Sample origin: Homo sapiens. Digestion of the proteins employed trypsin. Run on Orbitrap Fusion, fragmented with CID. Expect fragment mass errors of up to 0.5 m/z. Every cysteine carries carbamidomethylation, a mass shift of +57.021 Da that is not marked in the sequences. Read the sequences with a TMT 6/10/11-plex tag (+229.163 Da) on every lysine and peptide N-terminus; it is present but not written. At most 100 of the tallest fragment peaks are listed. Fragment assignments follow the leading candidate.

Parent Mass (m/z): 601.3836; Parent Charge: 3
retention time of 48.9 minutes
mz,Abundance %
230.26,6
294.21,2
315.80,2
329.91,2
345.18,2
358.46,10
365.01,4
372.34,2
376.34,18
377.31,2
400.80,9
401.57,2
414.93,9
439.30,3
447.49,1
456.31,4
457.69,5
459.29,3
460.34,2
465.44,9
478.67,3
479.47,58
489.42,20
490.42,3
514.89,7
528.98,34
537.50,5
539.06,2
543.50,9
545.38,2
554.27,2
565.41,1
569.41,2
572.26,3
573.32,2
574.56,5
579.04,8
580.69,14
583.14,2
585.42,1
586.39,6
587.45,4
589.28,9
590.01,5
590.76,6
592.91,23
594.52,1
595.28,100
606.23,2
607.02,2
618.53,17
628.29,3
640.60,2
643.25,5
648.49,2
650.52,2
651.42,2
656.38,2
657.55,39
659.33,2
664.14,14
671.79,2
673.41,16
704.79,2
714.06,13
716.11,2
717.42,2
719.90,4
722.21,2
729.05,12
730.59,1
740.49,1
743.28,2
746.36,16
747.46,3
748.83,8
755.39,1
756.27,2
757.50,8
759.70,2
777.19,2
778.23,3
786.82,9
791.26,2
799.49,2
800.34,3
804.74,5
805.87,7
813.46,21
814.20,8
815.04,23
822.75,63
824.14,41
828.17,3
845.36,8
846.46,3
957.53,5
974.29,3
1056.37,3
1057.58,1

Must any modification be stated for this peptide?
The answer is no.

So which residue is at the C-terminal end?
K = lysine.

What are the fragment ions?
ion	m/z
y1	376.34
y2	489.42
y3	618.53
y4	746.36
y5	845.36
b5^2+	479.47
b6^2+	528.98
b7^2+	592.91
b8^2+	657.55
b9^2+	714.06
b3^2+ or y1-18	358.46
b4^2+ or y5-17^2+	414.93
p-18^3+	595.28
y1 M+1	377.31
y2 M+1	490.42
y4 M+1	747.46
y5 M+1	846.46

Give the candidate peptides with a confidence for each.
KAGIEVQEIK [99%]

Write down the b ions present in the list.
b5, b6, b7, b8 and b9.

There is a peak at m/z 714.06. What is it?
The m/z 714.06 peak is b9^2+, meaning the first 9 residues (KAGIEVQEI), charge 2+.

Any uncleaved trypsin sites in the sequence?
1 in total, after K1.